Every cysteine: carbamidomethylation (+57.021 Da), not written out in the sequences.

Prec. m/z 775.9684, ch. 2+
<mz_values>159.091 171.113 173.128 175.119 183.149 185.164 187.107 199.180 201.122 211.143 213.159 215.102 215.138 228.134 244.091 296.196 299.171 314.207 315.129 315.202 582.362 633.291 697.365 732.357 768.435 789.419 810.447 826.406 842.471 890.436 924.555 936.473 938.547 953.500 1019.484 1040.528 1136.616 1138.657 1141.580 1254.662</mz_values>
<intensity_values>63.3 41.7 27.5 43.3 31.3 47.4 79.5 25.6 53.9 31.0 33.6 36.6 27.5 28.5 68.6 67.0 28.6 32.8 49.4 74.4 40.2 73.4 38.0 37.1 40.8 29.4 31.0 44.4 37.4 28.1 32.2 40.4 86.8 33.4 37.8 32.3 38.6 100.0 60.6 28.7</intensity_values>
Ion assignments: 315.20 [y3], 582.36 [y6], 768.44 [y7], 938.55 [y9], 1138.66 [y11], 201.12 [b2], 314.21 [b3], 296.20 [b3-H2O], 173.13 [a2], 159.09 [imm W]
What it could be:
1) LSLVSLGLWGPLPAK (prob. 99%)
Mods: none; Error: -0.6 ppm; Cleavages seen: 7 of 14; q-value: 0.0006
Probably co-isolated: GIQITSGFFQIWR/2 at m/z 776.92, with 171.11 [b2], 175.12 [y1], 299.17 [b3], 953.50 [y7], 1040.53 [y8], 1141.58 [y9], 1254.66 [y10]

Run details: Taxon: Nicotiana benthamiana. The protein sample was treated with trypsin for digestion. Acquired on Q Exactive with HCD.